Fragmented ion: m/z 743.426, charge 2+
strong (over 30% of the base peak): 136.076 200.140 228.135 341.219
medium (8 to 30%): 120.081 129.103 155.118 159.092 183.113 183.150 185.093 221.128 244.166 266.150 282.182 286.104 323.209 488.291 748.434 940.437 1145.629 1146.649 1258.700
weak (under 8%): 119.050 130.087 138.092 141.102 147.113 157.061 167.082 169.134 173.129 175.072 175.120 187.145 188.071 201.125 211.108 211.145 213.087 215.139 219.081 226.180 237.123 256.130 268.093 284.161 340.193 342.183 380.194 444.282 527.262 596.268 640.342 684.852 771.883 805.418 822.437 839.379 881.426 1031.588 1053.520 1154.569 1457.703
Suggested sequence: NLLGGPSVFIFPPK (50%); else NILGGPSVFIFPPK (50%)
Leucine and isoleucine cannot be told apart here.
Observed mass: 1484.837 Da
What each peak is (top candidate): 120.081 is Imm-F, 129.103 is y(1)-H2O+, 130.087 is y(1)-NH3+, 147.113 is y(1)+, 167.082 is internal PS-H2O, 185.093 is internal PS, 200.140 is a(2)+, 211.108 is b(2)-NH3+, 228.135 is b(2)+, 244.166 is y(2)+, 266.150 is internal PSV-H2O, 284.161 is internal PSV, 323.209 is b(3)-H2O+, 341.219 is b(3)+, 342.183 is internal FPP, 488.291 is y(4)+, 748.434 is y(6)+, 1031.588 is y(9)+, 1145.629 is b(11)+, 1258.700 is y(12)+

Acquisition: Protease for the digest: trypsin. Spectra were recorded on Q Exactive HF using HCD fragmentation.